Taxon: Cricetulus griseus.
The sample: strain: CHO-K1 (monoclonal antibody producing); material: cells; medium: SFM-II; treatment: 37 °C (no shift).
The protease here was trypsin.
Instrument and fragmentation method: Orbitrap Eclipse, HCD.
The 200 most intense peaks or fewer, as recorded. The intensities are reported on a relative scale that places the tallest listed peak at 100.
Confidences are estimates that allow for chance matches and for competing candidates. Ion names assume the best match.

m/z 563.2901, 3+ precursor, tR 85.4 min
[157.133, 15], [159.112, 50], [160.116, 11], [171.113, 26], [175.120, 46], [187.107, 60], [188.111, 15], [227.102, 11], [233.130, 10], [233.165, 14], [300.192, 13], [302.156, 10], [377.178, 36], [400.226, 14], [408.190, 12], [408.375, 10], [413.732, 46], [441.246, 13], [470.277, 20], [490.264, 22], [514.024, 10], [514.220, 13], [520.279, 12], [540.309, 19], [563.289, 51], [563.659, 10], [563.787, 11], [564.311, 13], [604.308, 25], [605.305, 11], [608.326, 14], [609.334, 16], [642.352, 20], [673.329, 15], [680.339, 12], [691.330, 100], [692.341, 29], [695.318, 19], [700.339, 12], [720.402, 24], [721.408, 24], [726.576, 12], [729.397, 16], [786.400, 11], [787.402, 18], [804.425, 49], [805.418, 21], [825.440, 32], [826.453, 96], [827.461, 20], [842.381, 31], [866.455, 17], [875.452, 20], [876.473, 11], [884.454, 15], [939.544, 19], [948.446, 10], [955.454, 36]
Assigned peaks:
* 175.12 = y1 +R
* 377.18 = y3 +SD
* 490.26 = y4 +I
* 604.31 = y5 +N
* 691.33 = y6 +S
* 804.43 = y7 +I
* 875.45 = y8 +A
* 441.25 = b4
* 540.31 = b5 +V
* 700.34 = b6 +C(cam)
* 884.45 = b8 +LA
* 673.33 = y6-H2O
* 786.40 = y7-H2O
* 787.40 = y7-NH3
* 866.46 = b8-H2O
* 157.13 = a2
ID: LAQQVC(cam)LAISNISDR (probable)
PTMs: carbamidomethylation on C6
Elemental formula: C70H122N22O24S
Calculated monoisotopic mass: 1686.8723 Da
Precursor mass error: -14.1 ppm
Backbone bonds with an ion: 10 of 14
Source protein: Condensin complex subunit 1 (Ncapd2, A0A9J7GFE8)
Order taken from the database: L1-Q4, S13-D14